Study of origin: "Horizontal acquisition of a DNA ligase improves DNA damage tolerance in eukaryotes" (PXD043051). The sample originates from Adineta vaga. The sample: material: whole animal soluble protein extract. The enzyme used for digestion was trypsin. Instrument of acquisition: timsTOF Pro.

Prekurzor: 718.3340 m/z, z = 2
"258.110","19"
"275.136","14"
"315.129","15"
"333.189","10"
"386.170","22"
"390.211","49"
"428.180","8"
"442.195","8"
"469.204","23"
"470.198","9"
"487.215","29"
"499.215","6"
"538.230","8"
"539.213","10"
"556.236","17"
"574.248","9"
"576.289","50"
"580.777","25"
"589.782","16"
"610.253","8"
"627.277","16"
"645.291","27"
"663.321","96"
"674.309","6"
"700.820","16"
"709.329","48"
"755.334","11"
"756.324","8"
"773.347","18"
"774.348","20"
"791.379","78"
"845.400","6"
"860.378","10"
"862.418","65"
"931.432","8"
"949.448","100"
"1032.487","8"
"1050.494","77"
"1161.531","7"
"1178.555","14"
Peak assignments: b3 258.110; internal GEQ 315.129; y3 333.189; b4 386.170; y4 390.211; b5-H2O 469.204; b5 487.215; b6-H2O 556.236; b6 574.248; y5 576.289; y11-H2O++ 580.777; y11++ 589.782; b7-H2O 627.277; b7 645.291; y6 663.321; precursor-H2O++ 709.329; b8-H2O 755.334; b8-NH3 756.324; b8 773.347; y7-NH3 774.348; y7 791.379; y8-NH3 845.400; b9 860.378; y8 862.418; y9-H2O 931.432; y9 949.448; y10-H2O 1032.487; y10 1050.494; y11-NH3 1161.531; y11 1178.555
Peptide: AGEQTSAQSWGTGR [0.99]
Modified residues: none | Theoretical neutral mass: 1434.6488 Da | Intensity explained: 91% | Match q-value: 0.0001